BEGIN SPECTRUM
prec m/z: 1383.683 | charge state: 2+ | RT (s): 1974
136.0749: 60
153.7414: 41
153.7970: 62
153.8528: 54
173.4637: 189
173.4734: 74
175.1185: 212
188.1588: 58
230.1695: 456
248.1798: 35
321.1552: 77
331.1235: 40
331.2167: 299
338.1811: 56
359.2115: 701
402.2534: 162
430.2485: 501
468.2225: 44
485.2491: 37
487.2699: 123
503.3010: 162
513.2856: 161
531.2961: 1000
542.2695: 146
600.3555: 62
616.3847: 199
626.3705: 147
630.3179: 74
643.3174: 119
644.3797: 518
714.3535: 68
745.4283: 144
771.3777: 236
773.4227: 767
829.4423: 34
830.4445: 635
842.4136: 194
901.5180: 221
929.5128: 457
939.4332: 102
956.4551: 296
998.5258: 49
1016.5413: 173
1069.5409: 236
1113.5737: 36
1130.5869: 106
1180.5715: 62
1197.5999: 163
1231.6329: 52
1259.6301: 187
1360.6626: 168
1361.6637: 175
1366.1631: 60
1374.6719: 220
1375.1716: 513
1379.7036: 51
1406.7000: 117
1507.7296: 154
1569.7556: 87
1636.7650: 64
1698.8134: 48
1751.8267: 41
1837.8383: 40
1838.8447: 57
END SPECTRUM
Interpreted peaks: y1 at 175.12; y2 at 338.18; y3 at 485.25; y4 at 542.27; y5 at 643.32; y6 at 714.35; y7 at 771.38; y8 at 842.41; y9 at 956.46; y10 at 1069.54; y11 at 1197.60; y12 at 1360.66; y13 at 1507.73; y14 at 1636.77; y16 at 1837.84; b1 at 359.21; b2 at 430.25; b3 at 531.30; b4 at 644.38; b5 at 773.42; b6 at 830.44; b7 at 929.51; b8 at 1016.54; b9 at 1130.59; b10 at 1259.63; b11 at 1406.70; b12 at 1569.76; y2-NH3 at 321.16; y3-NH3 at 468.22; y9-NH3 at 939.43; y11-NH3 at 1180.57; b3-H2O at 513.29; b4-H2O at 626.37; b8-H2O at 998.53; a1 at 331.22; a2 at 402.25; a3 at 503.30; a4 at 616.38; a5 at 745.43; a7 at 901.52; a10 at 1231.63; precursor-H2O²⁺ at 1374.67; precursor-NH3²⁺ at 1375.17; internal SNE at 331.12; Y immonium at 136.07; cleaved tag at 230.17; y12+i at 1361.66; y16+i at 1838.84
Candidate sequences:
  (+229.16)-EATIEGVSNEFYQLNAGATGFYR [high, 99%]
Bond coverage: 22 of 22 | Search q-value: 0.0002 | Protein: Aminopeptidase (CTHT_0020550, G0S3C8) | Residues: 527-549 | Order not shown by the fragments: none

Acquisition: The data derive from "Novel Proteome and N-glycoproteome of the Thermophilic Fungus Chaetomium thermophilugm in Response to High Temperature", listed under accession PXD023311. Sample: Thermochaetoides thermophila. Conditions of this sample: strain: CGMCC 3.17990; material: mycelium; medium: CCM medium; time: 3 days growth; temperature: 30, 50 and 55 °C mixed in one TMT set; fraction: 3. Digest: trypsin. The fragmentation method was HCD, and the measurements were made on Q Exactive Plus.